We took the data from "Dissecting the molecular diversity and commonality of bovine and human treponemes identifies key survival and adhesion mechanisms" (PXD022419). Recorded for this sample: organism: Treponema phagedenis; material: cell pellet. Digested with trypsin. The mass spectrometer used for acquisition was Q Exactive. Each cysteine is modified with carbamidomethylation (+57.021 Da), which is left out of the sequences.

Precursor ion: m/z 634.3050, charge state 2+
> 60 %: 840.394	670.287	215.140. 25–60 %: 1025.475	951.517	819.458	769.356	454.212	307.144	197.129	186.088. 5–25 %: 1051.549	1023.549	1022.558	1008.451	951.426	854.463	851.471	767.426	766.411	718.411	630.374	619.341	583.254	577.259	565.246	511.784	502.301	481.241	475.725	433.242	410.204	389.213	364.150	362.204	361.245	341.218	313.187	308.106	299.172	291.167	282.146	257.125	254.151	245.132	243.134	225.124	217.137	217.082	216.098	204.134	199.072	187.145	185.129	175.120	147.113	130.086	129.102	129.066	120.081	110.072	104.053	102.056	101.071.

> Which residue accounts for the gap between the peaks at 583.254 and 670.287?
That is a gap of 87.033, so it matches serine (S) (residue mass 87.032).

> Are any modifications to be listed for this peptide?
Negative.

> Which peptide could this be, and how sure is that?
EIGQAVSEFCK
Match confidence: 0.99

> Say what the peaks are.
y1 +K = 147.113 | y2 +C = 307.144 | y3 +F = 454.212 | y4 +E = 583.254 | y5 +S = 670.287 | y6 +V = 769.356 | y7 +A = 840.394 | y9 +GQ = 1025.475 | b2 +EI = 243.134 | y1-18 = 129.102 | y1-17 = 130.086 | y4-18 = 565.246 | y8-17 = 951.426 | y8-18^2+ = 475.725 | y9-17 = 1008.451 | b2-18 = 225.124 | b3-18 = 282.146 | b4-18 = 410.204 | b5-18 = 481.241 | a1 = 102.056 | a2 = 215.140 | internal-GQ = 186.088 | internal-SE-18 = 199.072 | internal-SE = 217.082 | internal-GQA = 257.125 | internal-IGQ = 299.172 | internal-FC = 308.106 | internal-SEF = 364.150 | imm. Q = 101.071 | imm. F = 120.081
Likely interfering peptide: VGSGFTVSVAASGK, 2+, precursor 633.84. Ions: y2 = 204.134 | y3 = 291.167 | y4 = 362.204 | y5 = 433.242 | y7 = 619.341 | y8 = 718.411 | y9 = 819.458 | y11 = 1023.549